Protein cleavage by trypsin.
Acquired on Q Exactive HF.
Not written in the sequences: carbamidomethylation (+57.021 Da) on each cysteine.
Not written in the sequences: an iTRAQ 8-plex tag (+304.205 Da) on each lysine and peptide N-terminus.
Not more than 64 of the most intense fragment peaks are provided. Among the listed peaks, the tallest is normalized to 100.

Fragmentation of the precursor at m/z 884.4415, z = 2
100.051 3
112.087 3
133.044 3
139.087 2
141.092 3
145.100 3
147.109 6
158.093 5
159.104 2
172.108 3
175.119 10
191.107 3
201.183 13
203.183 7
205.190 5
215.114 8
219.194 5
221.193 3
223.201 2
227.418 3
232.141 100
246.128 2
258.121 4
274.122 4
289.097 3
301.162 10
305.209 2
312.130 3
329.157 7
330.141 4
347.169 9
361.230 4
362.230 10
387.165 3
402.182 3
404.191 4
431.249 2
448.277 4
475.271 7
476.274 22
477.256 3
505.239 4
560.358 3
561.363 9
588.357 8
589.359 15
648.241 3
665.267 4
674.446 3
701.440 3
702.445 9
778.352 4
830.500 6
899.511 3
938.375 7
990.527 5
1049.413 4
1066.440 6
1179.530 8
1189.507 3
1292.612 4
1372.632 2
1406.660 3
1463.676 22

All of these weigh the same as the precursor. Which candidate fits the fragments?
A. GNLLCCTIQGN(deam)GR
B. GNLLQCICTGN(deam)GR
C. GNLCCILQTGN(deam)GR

GNLLQCICTGN(deam)GR, labeled B.

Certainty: very high, 99%
Annotated peaks:
mz,ion
112.087,immonium R-17
133.044,immonium C(cam)
158.093,y1-17
175.119,y1
215.114,y2-17
232.141,y2
246.128,internal CI-28
274.122,internal CI
289.097,internal QC
329.157,y3-18
330.141,y3-17
347.169,y3
362.230,b1
387.165,y4-17
402.182,internal LQC
404.191,y4
448.277,a2
476.274,b2
505.239,y5
561.363,a3
589.359,b3
648.241,y6-17
665.267,y6
674.446,a4
702.445,b4
778.352,y7
830.500,b5
938.375,y8
990.527,b6
1049.413,y9-17
1066.440,y9
1179.530,y10
1292.612,y11
1406.660,y12